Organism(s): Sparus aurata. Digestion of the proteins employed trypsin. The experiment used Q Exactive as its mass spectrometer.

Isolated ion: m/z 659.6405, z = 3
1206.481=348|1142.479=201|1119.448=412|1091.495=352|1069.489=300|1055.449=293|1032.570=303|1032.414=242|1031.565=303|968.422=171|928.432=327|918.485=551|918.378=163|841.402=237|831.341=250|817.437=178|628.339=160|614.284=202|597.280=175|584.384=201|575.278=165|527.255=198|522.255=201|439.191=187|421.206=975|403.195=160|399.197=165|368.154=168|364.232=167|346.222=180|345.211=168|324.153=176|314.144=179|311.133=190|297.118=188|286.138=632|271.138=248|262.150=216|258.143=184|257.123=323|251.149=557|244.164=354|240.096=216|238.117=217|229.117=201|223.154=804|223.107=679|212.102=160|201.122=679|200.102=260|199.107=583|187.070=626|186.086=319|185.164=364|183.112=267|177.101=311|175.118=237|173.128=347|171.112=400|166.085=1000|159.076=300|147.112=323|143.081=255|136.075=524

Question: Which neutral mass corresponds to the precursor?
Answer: Multiplying (m/z − 1.00728) by 3 gives a neutral mass of 1975.900 Da.

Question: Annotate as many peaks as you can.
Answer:
166.085,y1
223.107,y2
324.153,y3
421.206,y4
522.255,y5
143.081,b2
271.138,b3
399.197,b4
527.255,b6
614.284,b7
403.195,y4-H2O
439.191,b5-NH3
257.123,internal QGA
314.144,internal QQG

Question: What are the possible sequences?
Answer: AAQQGASSGGQGQQAQTPTGF
Probability correct: 99%

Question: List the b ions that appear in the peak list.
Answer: b2, b3, b4, b6 and b7.